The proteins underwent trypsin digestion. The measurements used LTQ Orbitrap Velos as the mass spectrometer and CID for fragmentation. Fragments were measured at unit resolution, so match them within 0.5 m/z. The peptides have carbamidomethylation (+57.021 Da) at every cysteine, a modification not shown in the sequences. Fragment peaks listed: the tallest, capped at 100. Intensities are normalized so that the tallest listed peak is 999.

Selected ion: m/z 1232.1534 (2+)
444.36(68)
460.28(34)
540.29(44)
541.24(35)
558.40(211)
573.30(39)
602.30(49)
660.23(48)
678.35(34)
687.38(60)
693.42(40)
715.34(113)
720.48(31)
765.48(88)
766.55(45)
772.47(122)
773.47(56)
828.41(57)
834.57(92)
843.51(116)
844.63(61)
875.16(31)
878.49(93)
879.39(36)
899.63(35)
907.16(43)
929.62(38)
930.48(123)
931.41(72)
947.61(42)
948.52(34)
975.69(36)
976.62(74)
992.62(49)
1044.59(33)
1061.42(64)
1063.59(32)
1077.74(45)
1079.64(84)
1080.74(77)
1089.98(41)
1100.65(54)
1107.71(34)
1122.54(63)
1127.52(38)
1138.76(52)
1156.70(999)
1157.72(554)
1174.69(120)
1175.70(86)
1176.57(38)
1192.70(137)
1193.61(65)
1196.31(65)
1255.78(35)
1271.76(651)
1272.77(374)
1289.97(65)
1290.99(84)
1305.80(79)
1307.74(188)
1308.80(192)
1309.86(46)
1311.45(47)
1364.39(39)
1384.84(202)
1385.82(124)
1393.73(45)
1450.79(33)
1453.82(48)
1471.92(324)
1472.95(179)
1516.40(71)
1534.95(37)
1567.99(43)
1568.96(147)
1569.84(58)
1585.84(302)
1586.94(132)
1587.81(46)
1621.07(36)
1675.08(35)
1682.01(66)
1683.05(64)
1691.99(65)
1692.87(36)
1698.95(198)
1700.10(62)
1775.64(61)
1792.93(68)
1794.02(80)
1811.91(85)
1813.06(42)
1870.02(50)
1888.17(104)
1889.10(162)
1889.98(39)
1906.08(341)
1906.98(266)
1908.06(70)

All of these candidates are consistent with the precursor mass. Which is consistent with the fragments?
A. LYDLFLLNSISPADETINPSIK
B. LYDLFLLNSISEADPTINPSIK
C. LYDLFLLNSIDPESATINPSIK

Candidate C: LYDLFLLNSIDPESATINPSIK.

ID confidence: 99%
Assignments: 1156.70 = y11, 1271.76 = y12, 1157.72 = y11 isotope, 1272.77 = y12 isotope, 1906.08 = b17, 1471.92 = y14, 1585.84 = y15, 1906.98 = b17 isotope, 558.40 = y5, 1384.84 = y13, 1698.95 = y16, 1308.80 = b11 isotope, 1307.74 = b11, 1472.95 = y14 isotope, 1889.10 = b17-NH3, 1192.70 = b10, 1586.94 = y15 isotope, 1385.82 = y13 isotope, 930.48 = y9, 772.47 = y7, 1174.69 = b10-H2O, 843.51 = y8, 1888.17 = b17-H2O, 878.49 = b7, 765.48 = b6, 1811.91 = y17, 1079.64 = b9, 931.41 = y9 isotope, 1792.93 = b16, 444.36 = y4, 1682.01 = y16-NH3, 1691.99 = b15, 1193.61 = b10 isotope, 1683.05 = y16-NH3 isotope, 1700.10 = y16 isotope, 844.63 = y8 isotope, 773.47 = y7 isotope, 1138.76 = y11-H2O, 992.62 = b8, 1453.82 = y14-H2O, 766.55 = b6 isotope, 540.29 = y5-H2O, 1813.06 = y17 isotope, 1889.98 = b17-NH3 isotope, 975.69 = b8-NH3, 1692.87 = b15 isotope, 879.39 = b7 isotope